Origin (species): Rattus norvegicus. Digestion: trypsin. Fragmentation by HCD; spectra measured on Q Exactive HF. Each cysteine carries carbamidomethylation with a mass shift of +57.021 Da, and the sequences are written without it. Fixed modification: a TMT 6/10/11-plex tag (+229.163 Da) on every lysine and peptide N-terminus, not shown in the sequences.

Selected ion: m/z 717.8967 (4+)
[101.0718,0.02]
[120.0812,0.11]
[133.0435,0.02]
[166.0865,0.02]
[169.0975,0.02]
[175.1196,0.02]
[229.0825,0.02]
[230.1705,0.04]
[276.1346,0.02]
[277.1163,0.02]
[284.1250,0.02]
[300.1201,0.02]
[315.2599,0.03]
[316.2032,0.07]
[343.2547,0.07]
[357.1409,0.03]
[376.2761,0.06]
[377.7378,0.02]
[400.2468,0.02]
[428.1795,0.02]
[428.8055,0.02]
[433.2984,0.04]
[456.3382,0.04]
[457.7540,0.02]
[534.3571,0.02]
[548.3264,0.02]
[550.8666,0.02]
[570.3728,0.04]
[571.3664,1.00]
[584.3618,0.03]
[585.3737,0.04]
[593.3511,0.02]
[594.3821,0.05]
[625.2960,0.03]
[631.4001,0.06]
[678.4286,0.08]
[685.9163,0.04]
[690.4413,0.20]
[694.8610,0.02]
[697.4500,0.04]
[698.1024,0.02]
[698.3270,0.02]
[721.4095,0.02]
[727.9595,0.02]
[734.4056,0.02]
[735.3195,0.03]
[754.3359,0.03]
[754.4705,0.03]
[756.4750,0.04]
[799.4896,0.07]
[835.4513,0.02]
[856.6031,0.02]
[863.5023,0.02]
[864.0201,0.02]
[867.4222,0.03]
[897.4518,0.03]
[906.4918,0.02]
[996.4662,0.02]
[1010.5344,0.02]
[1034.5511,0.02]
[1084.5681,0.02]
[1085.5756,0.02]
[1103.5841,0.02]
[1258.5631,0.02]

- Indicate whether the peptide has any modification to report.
  Modifications to report: none.

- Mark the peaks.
  175.1196 y1 +R | 625.2960 y5 | 754.3359 y6 +E | 867.4222 y7 +L | 996.4662 y8 +E | 1258.5631 y10 +DF | 856.6031 b4 | 428.8055 b4(2+) | 550.8666 b6(2+) +PF | 594.3821 b7(2+) +S | 678.4286 b9(2+) +PA | 727.9595 b10(2+) +V | 756.4750 b11(2+) +G | 585.3737 b7-H2O(2+) | 120.0812 Imm-F | 230.1705 cleaved tag

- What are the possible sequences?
  KVAVPFSPAVGVDFELESFSER (confidence 0.99)

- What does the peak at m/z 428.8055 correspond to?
  The signal at m/z 428.8055 is annotated b4(2+): the first 4 residues (KVAV), charge 2+.

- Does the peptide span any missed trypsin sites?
  Yes: after K1 (1 in all).

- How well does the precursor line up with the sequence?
  Error in ppm: +3.6 (calculated m/z 717.8941).